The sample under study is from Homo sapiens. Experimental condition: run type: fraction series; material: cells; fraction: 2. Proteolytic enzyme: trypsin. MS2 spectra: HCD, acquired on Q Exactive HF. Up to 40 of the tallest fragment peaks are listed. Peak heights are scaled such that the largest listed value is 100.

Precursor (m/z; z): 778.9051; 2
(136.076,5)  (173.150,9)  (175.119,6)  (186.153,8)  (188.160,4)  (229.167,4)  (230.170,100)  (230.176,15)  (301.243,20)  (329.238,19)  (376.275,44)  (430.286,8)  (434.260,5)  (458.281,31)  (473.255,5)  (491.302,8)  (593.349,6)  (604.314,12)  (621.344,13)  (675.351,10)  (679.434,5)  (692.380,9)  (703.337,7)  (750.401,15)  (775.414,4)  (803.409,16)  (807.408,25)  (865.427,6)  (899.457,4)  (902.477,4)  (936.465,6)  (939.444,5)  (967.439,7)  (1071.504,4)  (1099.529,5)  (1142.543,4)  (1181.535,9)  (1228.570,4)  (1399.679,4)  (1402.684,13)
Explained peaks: 376.275 (y1) | 491.302 (y2) | 750.401 (y4) | 865.427 (y5) | 936.465 (y6) | 1099.529 (y7) | 1228.570 (y8) | 329.238 (b1) | 458.281 (b2) | 621.344 (b3) | 692.380 (b4) | 807.408 (b5) | 967.439 (b6) | 1181.535 (b8) | 301.243 (a1) | 430.286 (a2) | 593.349 (a3) | 939.444 (a6) | 136.076 (immonium Y) | 230.170 (intact tag)
Putative peptide: [+229.1629]-VEYADC[+57.0215]VDK[+229.1629], probability 0.99
Formula: C62[13C]8H111N13[15N]2O22S | Monoisotopic mass: 1555.7958 Da | Explained intensity: 71% | Bond coverage: 8 of 8 | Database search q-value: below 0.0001 | Order taken from the database: none